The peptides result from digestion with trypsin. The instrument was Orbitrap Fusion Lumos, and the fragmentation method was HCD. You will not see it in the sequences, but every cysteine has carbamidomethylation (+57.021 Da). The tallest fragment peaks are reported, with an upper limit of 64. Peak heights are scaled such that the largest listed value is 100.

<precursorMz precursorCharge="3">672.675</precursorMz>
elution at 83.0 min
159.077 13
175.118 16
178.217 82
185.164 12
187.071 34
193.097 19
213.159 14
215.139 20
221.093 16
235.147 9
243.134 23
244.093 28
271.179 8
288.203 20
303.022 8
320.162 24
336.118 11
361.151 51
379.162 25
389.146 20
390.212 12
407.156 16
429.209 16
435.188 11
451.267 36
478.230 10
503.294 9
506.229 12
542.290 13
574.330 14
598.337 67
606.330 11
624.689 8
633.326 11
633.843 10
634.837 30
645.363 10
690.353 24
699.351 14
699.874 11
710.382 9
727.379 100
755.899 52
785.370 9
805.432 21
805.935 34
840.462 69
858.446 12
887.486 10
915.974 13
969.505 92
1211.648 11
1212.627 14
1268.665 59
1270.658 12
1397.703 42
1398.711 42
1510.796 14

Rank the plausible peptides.
ADGYVLEGK(gg)ELEFYLR
How sure: 0.99

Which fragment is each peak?
727.379 y5, 969.505 y7, 840.462 y6, 598.337 y4, 1268.665 y9, 755.899 y11^2+, 1398.711 y10 13C, 1397.703 y10, 451.267 y3, 805.935 y12^2+ 13C, 187.071 b2, 634.837 y9^2+, 244.093 b3, 379.162 a4, 320.162 int GYV, 690.353 y10-H2O^2+, 243.134 int LE, 805.432 y12^2+, 215.139 int LE-CO, 288.203 y2, 389.146 b4-H2O, 193.097 int GY-CO, 221.093 int GY, 175.118 y1, 407.156 b4, 429.209 int EGK(gg), 1510.796 y11, 699.351 y10^2+, 213.159 int VL, 159.077 a2, 506.229 b5, 185.164 int VL-CO, 435.188 int DGYV, 1211.648 y8, 336.118 int DGY, 606.330 y8^2+, 478.230 a5, 271.179 y2-NH3

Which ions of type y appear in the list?
y1, y2, y3, y4, y5, y6, y7, y8, y9, y10, y11 and y12.